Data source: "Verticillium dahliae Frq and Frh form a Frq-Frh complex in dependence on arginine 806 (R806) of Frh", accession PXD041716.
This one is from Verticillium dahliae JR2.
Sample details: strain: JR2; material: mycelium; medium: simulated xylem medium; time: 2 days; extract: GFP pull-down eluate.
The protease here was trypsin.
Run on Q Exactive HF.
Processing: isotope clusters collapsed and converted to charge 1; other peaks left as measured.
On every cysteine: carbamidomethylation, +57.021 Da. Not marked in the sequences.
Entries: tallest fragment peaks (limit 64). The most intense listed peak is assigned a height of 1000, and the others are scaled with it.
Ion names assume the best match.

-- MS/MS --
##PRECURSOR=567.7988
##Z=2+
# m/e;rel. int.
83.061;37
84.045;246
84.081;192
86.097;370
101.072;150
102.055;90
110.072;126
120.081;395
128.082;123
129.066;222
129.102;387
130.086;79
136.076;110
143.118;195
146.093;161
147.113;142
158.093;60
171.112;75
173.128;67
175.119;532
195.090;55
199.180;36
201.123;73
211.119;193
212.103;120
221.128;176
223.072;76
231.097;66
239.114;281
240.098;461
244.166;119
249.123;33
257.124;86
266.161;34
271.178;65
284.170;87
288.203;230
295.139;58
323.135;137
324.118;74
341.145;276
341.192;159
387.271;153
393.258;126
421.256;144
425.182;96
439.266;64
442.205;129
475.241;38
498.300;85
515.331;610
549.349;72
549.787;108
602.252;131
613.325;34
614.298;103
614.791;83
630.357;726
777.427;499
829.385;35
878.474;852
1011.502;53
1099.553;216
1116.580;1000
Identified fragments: y7 at 878.474, y5 at 630.357, y4 at 515.331, y1 at 175.119, y6 at 777.427, b2-NH3 at 240.098, Imm-F at 120.081, Imm-L/I at 86.097, b2-H2O at 239.114, b3-NH3 at 341.145, Imm-Q-NH3 at 84.045, y2 at 288.203, internal-TF-CO at 221.128, y3 at 387.271, a1 at 101.072, b5-H2O at 602.252, b2 at 257.124, y4-NH3 at 498.300, y2-NH3 at 271.178, y1-NH3 at 158.093, b7-H2O at 829.385, y5-NH3 at 613.325, internal-TF at 249.123
Top hit: QQTFDQVLR 99%
Mods: none
Calculated monoisotopic mass: 1133.5829 Da
Error: +0.1 ppm
Share of listed intensity explained: 54%
Cleavage: one end was not made by the enzyme